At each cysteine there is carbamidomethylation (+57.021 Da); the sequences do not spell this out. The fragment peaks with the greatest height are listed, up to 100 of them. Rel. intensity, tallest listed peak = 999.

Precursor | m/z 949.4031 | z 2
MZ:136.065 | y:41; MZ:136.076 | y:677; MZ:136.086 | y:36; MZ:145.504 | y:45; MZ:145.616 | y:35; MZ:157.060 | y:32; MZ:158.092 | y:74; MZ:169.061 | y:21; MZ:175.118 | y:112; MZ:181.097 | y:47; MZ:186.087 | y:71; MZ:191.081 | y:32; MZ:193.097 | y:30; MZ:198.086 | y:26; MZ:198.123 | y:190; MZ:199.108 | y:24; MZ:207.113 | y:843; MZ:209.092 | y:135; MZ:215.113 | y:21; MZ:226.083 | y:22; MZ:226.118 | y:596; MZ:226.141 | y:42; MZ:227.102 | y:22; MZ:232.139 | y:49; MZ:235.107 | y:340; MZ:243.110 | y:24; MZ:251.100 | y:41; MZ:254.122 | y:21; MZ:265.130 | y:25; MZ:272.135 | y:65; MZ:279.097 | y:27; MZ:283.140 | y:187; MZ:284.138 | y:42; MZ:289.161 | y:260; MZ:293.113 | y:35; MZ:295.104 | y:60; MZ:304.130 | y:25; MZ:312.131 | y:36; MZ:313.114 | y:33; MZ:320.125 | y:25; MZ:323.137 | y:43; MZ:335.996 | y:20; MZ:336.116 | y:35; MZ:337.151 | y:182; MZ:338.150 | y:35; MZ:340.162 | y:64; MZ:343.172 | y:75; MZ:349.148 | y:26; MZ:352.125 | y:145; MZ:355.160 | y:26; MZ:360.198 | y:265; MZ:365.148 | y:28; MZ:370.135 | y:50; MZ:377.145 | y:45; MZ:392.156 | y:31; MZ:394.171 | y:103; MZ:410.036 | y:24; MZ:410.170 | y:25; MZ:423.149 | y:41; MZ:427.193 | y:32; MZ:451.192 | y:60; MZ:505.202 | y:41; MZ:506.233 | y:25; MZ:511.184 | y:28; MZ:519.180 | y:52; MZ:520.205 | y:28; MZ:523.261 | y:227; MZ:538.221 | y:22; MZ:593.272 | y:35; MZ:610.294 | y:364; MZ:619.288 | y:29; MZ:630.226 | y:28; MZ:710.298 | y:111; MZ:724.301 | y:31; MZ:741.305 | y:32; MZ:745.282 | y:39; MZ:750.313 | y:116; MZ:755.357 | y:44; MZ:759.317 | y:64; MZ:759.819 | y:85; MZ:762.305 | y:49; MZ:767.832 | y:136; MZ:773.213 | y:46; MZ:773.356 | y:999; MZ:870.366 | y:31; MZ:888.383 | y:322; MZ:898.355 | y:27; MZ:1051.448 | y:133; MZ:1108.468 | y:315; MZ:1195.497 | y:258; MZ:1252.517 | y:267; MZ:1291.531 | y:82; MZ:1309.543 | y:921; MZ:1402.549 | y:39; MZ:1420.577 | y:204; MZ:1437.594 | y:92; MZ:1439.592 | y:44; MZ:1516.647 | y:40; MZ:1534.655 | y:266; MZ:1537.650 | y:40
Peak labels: immonium Y (136.076), y1-17 (158.092), y1 (175.118), a2 (207.113), b2 (235.107), y2-17 (272.135), y2 (289.161), b12^2+ (741.305)
Call: SFTCDQCGKYFSQNR
How sure: highly likely
Formula: C79H116N24O27S2
Calculated monoisotopic mass: 1896.7883 Da
Protein: Zinc finger and BTB domain-containing protein 24 (ZBTB24, O43167)
Protein positions: 377-391

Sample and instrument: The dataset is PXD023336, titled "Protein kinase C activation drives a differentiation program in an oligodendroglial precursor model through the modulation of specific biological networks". Material from Homo sapiens was analysed. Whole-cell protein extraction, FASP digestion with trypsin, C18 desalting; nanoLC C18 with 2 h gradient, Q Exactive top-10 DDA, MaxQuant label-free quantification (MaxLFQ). Sample details: strain: MO3.13 oligodendroglial cell line; material: cells; treatment: untreated control; medium: DMEM high glucose with 10% FBS. Digestion was done with trypsin. The instrument in this experiment was Q Exactive; ions were fragmented by HCD.